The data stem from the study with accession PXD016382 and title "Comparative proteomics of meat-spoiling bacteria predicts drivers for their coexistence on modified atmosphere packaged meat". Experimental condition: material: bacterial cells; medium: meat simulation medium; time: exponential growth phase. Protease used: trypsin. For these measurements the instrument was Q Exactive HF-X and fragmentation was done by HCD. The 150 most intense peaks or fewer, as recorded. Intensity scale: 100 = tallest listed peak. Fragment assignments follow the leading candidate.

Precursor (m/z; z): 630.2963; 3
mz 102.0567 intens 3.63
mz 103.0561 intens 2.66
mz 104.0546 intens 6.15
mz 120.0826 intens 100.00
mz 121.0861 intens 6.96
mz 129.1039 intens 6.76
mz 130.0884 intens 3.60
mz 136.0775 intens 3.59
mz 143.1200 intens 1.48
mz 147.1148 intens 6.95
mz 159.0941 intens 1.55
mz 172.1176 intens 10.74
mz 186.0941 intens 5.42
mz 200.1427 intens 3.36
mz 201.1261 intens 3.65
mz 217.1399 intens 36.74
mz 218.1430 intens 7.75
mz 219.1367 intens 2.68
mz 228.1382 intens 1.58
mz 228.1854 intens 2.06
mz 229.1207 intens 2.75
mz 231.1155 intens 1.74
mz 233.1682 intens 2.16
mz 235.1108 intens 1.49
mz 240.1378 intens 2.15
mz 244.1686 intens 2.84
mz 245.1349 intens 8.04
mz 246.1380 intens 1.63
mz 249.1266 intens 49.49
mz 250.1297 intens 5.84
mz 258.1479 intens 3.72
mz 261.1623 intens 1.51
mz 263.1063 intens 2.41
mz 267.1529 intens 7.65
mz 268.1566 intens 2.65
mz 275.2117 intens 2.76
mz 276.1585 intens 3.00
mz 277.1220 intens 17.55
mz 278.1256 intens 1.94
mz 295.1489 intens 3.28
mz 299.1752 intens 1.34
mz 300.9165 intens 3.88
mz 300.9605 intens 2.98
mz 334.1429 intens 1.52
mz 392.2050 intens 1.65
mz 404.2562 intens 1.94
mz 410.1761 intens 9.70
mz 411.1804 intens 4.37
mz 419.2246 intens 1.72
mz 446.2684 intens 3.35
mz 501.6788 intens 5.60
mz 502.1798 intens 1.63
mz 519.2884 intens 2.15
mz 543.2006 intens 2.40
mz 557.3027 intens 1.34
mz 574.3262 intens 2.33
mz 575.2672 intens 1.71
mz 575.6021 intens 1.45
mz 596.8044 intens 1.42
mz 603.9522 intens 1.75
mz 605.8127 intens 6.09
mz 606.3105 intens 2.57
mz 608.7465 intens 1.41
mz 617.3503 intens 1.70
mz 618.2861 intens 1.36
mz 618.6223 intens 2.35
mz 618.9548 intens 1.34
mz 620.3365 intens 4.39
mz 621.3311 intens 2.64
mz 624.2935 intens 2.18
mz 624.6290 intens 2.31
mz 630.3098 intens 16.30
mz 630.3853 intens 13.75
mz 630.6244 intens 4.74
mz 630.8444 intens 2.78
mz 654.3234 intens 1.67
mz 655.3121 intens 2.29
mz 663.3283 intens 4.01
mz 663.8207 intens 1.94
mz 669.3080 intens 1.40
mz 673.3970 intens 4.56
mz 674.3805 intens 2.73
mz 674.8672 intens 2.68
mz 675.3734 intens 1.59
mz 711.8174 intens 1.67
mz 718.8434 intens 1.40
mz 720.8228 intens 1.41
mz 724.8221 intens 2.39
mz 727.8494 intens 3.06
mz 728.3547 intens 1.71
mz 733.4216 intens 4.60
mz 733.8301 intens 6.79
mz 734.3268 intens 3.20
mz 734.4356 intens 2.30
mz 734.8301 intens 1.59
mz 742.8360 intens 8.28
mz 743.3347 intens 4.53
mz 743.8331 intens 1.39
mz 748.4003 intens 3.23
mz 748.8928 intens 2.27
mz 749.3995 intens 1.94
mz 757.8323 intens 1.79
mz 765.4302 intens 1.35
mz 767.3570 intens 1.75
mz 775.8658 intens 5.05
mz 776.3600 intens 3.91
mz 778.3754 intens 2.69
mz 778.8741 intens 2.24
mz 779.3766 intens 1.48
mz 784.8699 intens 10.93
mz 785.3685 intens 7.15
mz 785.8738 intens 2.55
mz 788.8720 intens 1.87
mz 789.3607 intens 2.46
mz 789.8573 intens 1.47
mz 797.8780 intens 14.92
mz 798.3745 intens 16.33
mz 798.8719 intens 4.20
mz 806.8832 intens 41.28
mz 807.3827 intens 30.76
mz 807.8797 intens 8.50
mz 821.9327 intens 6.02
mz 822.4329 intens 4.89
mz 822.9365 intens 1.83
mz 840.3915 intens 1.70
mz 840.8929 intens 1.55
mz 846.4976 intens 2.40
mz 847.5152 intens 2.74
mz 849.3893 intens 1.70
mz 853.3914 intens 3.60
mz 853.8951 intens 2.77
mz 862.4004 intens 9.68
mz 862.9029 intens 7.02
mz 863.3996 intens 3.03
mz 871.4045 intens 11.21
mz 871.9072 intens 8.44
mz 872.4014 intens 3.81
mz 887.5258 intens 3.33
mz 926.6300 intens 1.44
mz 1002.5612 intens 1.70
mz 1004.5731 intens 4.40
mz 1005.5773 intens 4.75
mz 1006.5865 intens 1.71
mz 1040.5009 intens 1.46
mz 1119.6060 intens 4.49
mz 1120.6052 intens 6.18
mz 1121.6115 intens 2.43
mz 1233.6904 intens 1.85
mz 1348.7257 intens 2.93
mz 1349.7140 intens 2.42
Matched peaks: 147.1148 y1; 276.1585 y2; 446.2684 y4; 574.3262 y5; 673.3970 y6; 887.5258 y8; 1040.5009 y9; 605.8127 y11^2; 663.3283 y12^2; 727.8494 y13^2; 778.3754 y14^2; 806.8832 y15^2; 871.4045 y16^2; 277.1220 b2; 334.1429 b3; 129.1039 y1-18; 130.0884 y1-17; 258.1479 y2-18; 557.3027 y5-17; 596.8044 y11-18^2; 654.3234 y12-18^2; 718.8434 y13-18^2; 797.8780 y15-18^2; 798.3745 y15-17^2; 862.4004 y16-18^2; 249.1266 a2; 624.2935 parent-18^3; 200.1427 internal VQ-28; 201.1261 internal VE-28; 228.1382 internal VQ; 229.1207 internal VE; 299.1752 internal VQA; 102.0567 imm(E); 120.0826 imm(F); 121.0861 imm(F) M+1; 250.1297 a2 M+1; 278.1256 b2 M+1; 606.3105 y11^2 M+1; 624.6290 parent-18^3 M+1; 728.3547 y13^2 M+1; 778.8741 y14^2 M+1; 779.3766 y14^2 M+2; 798.8719 y15-17^2 M+1; 807.3827 y15^2 M+1; 807.8797 y15^2 M+2; 862.9029 y16-18^2 M+1; 863.3996 y16-18^2 M+2; 871.9072 y16^2 M+1; 872.4014 y16^2 M+2
Likeliest peptide: FEGTEDAVDTIVQAVEK and a calcium ion in place of two protons (+37.947 Da), position not fixed by the fragments
Certainty: 90%
From protein: Enolase (eno, A0AAW9JYH5)
Species: Carnobacterium maltaromaticum
Precursor neutral mass: 1887.867 Da